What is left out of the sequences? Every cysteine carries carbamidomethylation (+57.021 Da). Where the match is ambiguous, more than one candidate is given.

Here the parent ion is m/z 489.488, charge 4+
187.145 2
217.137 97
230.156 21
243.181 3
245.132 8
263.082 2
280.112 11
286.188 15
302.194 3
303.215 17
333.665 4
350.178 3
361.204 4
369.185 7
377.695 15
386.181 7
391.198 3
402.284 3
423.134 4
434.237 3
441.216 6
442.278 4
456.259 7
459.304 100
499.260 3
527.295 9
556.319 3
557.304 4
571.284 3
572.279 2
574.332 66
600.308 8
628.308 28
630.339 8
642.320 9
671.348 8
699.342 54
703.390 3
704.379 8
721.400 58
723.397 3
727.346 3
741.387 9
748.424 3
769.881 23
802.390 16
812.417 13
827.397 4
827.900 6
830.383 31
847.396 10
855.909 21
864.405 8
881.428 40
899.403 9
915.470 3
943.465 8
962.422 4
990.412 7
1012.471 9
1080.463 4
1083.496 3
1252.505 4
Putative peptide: MLGN(+0.98)GRLEAMCFDGVKR, almost certain
Modifications: deamidation on N4; Calculated monoisotopic mass: 1953.9223 Da; Intensity explained: 66%; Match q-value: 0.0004; Species: Homo sapiens; Observed mass: 1953.923 Da
Assigned peaks:
187.145 2 unassigned
217.137 97 a2
230.156 21 y4^2
243.181 3 unassigned
245.132 8 b2
263.082 2 unassigned
280.112 11 unassigned
286.188 15 y2-17
302.194 3 unassigned
303.215 17 y2
333.665 4 unassigned
350.178 3 unassigned
361.204 4 y6^2
369.185 7 unassigned
377.695 15 unassigned
386.181 7 int GN(+0.98)GR
391.198 3 unassigned
402.284 3 y3
423.134 4 int CFD
434.237 3 unassigned
441.216 6 y7^2
442.278 4 y4-17
456.259 7 int GRLE
459.304 100 y4
499.260 3 unassigned
527.295 9 unassigned
556.319 3 y5-18
557.304 4 y5-17
571.284 3 unassigned
572.279 2 unassigned
574.332 66 y5
600.308 8 unassigned
628.308 28 unassigned
630.339 8 unassigned
642.320 9 unassigned
671.348 8 unassigned
699.342 54 unassigned
703.390 3 y6-18
704.379 8 y6-17
721.400 58 y6
723.397 3 unassigned
727.346 3 unassigned
741.387 9 unassigned
748.424 3 unassigned
769.881 23 y13^2
802.390 16 unassigned
812.417 13 unassigned
827.397 4 y14^2
827.900 6 y14^2 M+1
830.383 31 unassigned
847.396 10 y15-17^2
855.909 21 y15^2
864.405 8 y7-17
881.428 40 y7
899.403 9 unassigned
915.470 3 a9
943.465 8 b9
962.422 4 unassigned
990.412 7 unassigned
1012.471 9 y8
1080.463 4 unassigned
1083.496 3 y9
1252.505 4 unassigned

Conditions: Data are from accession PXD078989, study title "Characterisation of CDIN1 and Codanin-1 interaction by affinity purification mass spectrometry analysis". Species sampled: Homo sapiens. Peptides were generated by digestion with trypsin. For these measurements the instrument was Q Exactive and fragmentation was done by HCD.